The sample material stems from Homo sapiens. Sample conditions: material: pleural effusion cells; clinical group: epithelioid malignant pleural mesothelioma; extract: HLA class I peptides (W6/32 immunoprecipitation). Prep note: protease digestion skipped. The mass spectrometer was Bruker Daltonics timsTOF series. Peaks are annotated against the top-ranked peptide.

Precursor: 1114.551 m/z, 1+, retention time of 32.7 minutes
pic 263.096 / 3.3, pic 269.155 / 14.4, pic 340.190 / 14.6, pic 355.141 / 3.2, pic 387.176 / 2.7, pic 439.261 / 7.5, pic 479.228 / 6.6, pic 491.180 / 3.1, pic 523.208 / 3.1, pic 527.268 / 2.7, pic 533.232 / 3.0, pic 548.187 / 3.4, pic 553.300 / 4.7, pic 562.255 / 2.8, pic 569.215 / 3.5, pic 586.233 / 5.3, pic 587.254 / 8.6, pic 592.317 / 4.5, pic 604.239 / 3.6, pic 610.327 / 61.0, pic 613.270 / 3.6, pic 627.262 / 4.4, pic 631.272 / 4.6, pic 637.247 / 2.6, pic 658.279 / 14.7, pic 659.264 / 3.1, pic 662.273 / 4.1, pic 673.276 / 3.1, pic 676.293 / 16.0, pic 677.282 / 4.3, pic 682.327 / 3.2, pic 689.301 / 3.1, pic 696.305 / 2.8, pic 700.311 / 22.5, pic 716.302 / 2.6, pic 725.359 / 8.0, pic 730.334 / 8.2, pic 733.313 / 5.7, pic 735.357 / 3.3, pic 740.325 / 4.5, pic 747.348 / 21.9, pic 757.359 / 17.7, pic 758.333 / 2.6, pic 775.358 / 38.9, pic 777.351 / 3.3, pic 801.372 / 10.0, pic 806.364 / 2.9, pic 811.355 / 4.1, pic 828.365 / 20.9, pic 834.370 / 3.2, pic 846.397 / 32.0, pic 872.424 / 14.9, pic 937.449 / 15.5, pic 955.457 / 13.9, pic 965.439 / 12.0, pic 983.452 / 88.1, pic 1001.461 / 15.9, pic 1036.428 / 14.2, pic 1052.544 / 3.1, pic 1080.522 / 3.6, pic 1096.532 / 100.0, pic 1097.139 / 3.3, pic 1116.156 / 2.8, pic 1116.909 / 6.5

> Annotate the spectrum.
- 269.155: y2
- 340.190: y3
- 439.261: y4
- 553.300: y5
- 610.327: y6
- 725.359: y7
- 872.424: y8
- 562.255: b5
- 676.293: b6
- 775.358: b7
- 846.397: b8
- 983.452: b9
- 658.279: b6-H2O
- 659.264: b6-NH3
- 757.359: b7-H2O
- 758.333: b7-NH3
- 828.365: b8-H2O
- 965.439: b9-H2O
- 955.457: a9
- 1096.532: prec-H2O
- 263.096: int FD

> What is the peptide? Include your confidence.
EIFDGNVAHI - 0.99

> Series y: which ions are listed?
y2, y3, y4, y5, y6, y7 and y8.